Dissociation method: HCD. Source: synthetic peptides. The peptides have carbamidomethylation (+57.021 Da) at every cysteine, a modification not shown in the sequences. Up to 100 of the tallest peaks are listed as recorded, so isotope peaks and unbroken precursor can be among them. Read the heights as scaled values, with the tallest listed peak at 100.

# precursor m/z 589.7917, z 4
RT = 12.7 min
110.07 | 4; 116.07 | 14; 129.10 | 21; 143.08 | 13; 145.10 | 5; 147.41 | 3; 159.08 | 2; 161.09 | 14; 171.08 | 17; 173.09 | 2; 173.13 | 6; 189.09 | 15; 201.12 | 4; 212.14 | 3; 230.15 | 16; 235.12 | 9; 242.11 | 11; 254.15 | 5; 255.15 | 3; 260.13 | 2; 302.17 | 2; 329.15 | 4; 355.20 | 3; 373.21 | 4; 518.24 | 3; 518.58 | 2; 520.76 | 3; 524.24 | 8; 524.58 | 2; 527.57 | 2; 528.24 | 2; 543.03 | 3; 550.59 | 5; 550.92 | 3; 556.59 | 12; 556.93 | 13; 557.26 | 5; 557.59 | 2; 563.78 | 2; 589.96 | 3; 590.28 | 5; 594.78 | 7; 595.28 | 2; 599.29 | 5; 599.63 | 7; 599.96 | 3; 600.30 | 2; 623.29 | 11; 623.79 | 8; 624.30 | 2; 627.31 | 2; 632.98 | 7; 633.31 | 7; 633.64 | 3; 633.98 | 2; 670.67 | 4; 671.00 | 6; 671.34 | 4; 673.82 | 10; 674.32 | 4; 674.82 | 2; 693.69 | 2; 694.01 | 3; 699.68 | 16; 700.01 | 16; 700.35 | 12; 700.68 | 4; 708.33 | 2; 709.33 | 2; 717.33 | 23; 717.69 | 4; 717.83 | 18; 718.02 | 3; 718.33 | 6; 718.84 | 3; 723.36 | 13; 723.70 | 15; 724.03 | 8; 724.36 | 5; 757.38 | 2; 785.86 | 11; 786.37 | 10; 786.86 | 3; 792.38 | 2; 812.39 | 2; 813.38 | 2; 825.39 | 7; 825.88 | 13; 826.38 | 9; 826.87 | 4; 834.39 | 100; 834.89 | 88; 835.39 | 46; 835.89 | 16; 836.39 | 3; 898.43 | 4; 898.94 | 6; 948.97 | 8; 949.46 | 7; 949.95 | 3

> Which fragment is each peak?
* 594.78 = y11^2+
* 623.29 = y12^2+ +G
* 673.82 = y13^2+ +T
* 717.33 = y14^2+ +S
* 785.86 = y15^2+ +H
* 524.24 = y15^3+
* 834.39 = y16^2+ +P
* 556.59 = y16^3+
* 898.43 = y17^2+ +K
* 599.29 = y17^3+
* 948.97 = y18^2+ +T
* 632.98 = y18^3+
* 670.67 = y19^3+ +L
* 699.68 = y20^3+ +S
* 723.36 = y21^3+ +A
* 189.09 = b2 +ST
* 260.13 = b3 +A
* 898.94 = b19^2+
* 599.63 = b19^3+
* 255.15 = y2-NH3
* 708.33 = y14-H2O^2+
* 825.39 = y16-H2O^2+
* 825.88 = y16-NH3^2+
* 171.08 = b2-H2O
* 242.11 = b3-H2O
* 329.15 = b4-H2O
* 161.09 = a2
* 145.10 = int(TA-CO)
* 159.08 = int(AS)
* 173.09 = int(TA)
* 173.13 = int(SL-CO)
* 201.12 = int(SL)
* 212.14 = int(TK-H2O)
* 230.15 = int(TK)
* 235.12 = int(PH)
* 302.17 = int(SLT)
* 373.21 = int(TASL)
* 110.07 = Imm-H
* 556.93 = y16^3+ M+1
* 557.26 = y16^3+ M+2
* 557.59 = y16^3+ M+3
* 595.28 = y11^2+ M+1
* 623.79 = y12^2+ M+1
* 624.30 = y12^2+ M+2
* 633.31 = y18^3+ M+1
* 633.64 = y18^3+ M+2
* 633.98 = y18^3+ M+3
* 671.00 = y19^3+ M+1
* 671.34 = y19^3+ M+2
* 674.32 = y13^2+ M+1
* 674.82 = y13^2+ M+2
* 700.01 = y20^3+ M+1
* 700.35 = y20^3+ M+2
* 700.68 = y20^3+ M+3
* 717.83 = y14^2+ M+1
* 723.70 = y21^3+ M+1
* 724.03 = y21^3+ M+2
* 724.36 = y21^3+ M+3
* 786.37 = y15^2+ M+1
* 786.86 = y15^2+ M+2
* 826.38 = y16-NH3^2+ M+1
* 826.87 = y16-NH3^2+ M+2
* 834.89 = y16^2+ M+1
* 835.39 = y16^2+ M+2
* 835.89 = y16^2+ M+3
* 949.46 = y18^2+ M+1
* 949.95 = y18^2+ M+2

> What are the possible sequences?
1. STASLTKPHSTGPGSGRSSCQPR (prob. 0.99)

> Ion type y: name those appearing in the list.
y11, y12, y13, y14, y15, y16, y17, y18, y19, y20 and y21.

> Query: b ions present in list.
b2, b3 and b19.